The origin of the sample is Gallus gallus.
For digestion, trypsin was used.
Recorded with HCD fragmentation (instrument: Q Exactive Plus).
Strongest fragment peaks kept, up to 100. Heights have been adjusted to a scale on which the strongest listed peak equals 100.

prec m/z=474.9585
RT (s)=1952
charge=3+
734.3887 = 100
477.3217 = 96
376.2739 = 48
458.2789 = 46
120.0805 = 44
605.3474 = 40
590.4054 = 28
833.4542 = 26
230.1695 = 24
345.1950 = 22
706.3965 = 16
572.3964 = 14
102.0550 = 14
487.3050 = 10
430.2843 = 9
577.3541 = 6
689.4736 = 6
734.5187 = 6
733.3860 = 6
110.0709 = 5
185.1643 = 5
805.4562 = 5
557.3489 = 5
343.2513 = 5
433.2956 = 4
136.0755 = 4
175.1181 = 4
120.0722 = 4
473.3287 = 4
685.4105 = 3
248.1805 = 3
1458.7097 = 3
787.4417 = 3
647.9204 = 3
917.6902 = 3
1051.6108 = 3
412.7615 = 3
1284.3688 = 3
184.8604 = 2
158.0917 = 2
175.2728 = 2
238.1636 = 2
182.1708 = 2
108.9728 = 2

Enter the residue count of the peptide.
The peptide is 8 residues long.

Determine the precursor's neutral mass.
Mass (neutral) 1421.854 Da, computed as (m/z − 1.00728) × 3.

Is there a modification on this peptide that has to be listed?
Yes, specifically a TMT 6/10/11-plex tag on the N-terminus and a TMT 6/10/11-plex tag on K8.

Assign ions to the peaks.
y1 +K[TMT6plex] = 376.2739 | y2 +T = 477.3217 | y3 +L = 590.4054 | y4 +V = 689.4736 | b1 +[TMT6plex]-D = 345.1950 | b2 +I = 458.2789 | b3 +F = 605.3474 | b4 +E = 734.3887 | b5 +V = 833.4542 | y3-H2O = 572.3964 | a2 = 430.2843 | a3 = 577.3541 | a4 = 706.3965 | a5 = 805.4562 | immonium E = 102.0550 | immonium F = 120.0805 | tag ion = 230.1695

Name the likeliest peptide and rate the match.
{"[TMT6plex]-DIFEVLTK[TMT6plex]": 0.99}